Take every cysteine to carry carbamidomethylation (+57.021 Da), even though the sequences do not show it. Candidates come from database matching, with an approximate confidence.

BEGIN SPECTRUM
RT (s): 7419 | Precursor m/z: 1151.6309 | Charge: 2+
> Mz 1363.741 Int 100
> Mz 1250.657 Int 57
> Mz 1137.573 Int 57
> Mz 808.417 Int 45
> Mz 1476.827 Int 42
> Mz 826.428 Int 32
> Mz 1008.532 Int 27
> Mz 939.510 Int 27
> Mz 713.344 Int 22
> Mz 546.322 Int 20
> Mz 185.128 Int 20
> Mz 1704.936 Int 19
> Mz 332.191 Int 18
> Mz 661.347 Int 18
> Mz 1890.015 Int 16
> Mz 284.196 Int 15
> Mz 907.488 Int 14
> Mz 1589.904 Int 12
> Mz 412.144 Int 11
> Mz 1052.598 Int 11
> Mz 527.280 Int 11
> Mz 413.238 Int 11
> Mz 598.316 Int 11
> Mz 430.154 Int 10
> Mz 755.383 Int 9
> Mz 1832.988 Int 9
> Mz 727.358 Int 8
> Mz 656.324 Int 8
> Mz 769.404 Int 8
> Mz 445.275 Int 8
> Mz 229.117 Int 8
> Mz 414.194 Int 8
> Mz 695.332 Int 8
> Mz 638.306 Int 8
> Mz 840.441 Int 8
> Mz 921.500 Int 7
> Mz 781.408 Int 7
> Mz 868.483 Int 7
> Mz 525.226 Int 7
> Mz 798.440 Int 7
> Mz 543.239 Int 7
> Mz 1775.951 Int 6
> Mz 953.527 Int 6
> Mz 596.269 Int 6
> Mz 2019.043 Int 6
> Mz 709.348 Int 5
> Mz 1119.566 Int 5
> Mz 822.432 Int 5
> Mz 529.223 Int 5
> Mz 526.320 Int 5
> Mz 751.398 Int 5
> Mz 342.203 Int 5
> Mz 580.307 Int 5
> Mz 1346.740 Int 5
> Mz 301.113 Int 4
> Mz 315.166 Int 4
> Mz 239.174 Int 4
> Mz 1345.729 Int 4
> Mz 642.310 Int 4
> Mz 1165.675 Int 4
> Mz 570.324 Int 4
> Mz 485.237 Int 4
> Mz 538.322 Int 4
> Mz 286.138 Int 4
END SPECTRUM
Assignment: ALVEGGADLILIETVFDTLNAK, confident
Modified residues: none
Elemental formula: C104H172N24O34
Calculated monoisotopic mass: 2301.2468 Da
Mass error: +0.2 ppm
Matched intensity: 80%
Cleavages seen: 18 of 21
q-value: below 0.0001
Protein match: Methionine synthase (metH, P13009)
Neutral mass: 2301.247 Da
Residues whose order the peaks leave open: A1-L2, N20-K22
Identified fragments:
332.191,y3
445.275,y4
546.322,y5
661.347,y6
808.417,y7
907.488,y8
1008.532,y9
1137.573,y10
1250.657,y11
1363.741,y12
1476.827,y13
1589.904,y14
1704.936,y15
1832.988,y17
1890.015,y18
2019.043,y19
185.128,b2
284.196,b3
413.238,b4
527.280,b6
598.316,b7
713.344,b8
826.428,b9
939.510,b10
1052.598,b11
1165.675,b12
315.166,y3-NH3
1119.566,y10-H2O
1345.729,y12-H2O
580.307,b7-H2O
695.332,b8-H2O
921.500,b10-H2O
570.324,a7
229.117,int VE
286.138,int VEG
301.113,int GGAD
342.203,int LVE
1346.740,y12-H2O isotope

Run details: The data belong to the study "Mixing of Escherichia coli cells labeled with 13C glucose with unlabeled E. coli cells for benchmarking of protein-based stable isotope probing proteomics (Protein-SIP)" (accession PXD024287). Sample: Escherichia coli. Sample conditions: strain: K-12; material: cell pellet; medium: M9 minimal medium with glucose. For digestion, trypsin was used. The peptide ions were fragmented by HCD; the mass spectrometer was Q Exactive Plus.